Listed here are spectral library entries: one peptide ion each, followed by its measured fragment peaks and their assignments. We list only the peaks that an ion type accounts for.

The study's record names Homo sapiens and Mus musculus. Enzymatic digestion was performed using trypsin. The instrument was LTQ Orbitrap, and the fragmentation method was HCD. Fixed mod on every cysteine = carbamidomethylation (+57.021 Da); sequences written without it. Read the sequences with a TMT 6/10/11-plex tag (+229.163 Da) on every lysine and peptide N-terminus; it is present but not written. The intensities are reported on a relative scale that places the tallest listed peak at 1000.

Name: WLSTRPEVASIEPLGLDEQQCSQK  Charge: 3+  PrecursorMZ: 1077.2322
230.17 → 1000 intact tag; 268.16 → 146 internal-PLG
286.14 → 51 internal-GLD; 326.17 → 64 internal-PEV
376.28 → 377 y(1); 388.25 → 109 a(1)
399.22 → 43 internal-LGLD; 416.25 → 196 b(1)
487.31 → 66 y(2)-NH3; 496.28 → 74 internal-PLGLD
504.33 → 148 y(2); 529.33 → 156 b(2)
550.31 → 65 b(7)++; 591.36 → 322 y(3)
616.36 → 89 b(3); 635.36 → 38 b(9)++
669.87 → 52 b(10)-H2O++; 670.37 → 60 b(10)-H2O++ isotope
678.88 → 215 b(10)++; 679.38 → 215 b(10)++ isotope
735.42 → 95 b(11)++; 735.92 → 108 b(11)++ isotope
751.39 → 310 y(4); 799.94 → 194 b(12)++
800.44 → 332 b(12)++ isotope; 848.46 → 45 b(13)++
856.48 → 215 b(5)-NH3; 862.43 → 110 y(5)-NH3
873.51 → 72 b(5); 879.45 → 152 y(5)
990.49 → 83 y(6)-NH3; 1007.51 → 77 y(6)
1047.57 → 39 b(17)++; 1048.07 → 69 b(17)++ isotope
1082.58 → 104 b(7)-NH3; 1099.60 → 68 b(7)
1118.54 → 45 y(7)-H2O; 1119.54 → 45 y(7)-H2O isotope
1136.55 → 99 y(7); 1181.65 → 42 b(8)-NH3
1251.58 → 73 y(8); 1252.58 → 76 y(8) isotope
1252.69 → 39 b(9)-NH3; 1253.69 → 41 b(9)-NH3 isotope
1328.74 → 55 a(10); 1329.75 → 84 a(10) isotope
1339.73 → 41 b(10)-NH3; 1356.74 → 74 b(10)
1357.75 → 85 b(10) isotope; 1421.68 → 54 y(10)
1422.69 → 58 y(10) isotope; 1441.83 → 91 a(11)
1442.83 → 156 a(11) isotope; 1469.83 → 36 b(11)
1470.83 → 37 b(11) isotope; 1570.87 → 135 a(12)
1571.88 → 234 a(12) isotope; 1598.87 → 73 b(12)
Match probability: 0.99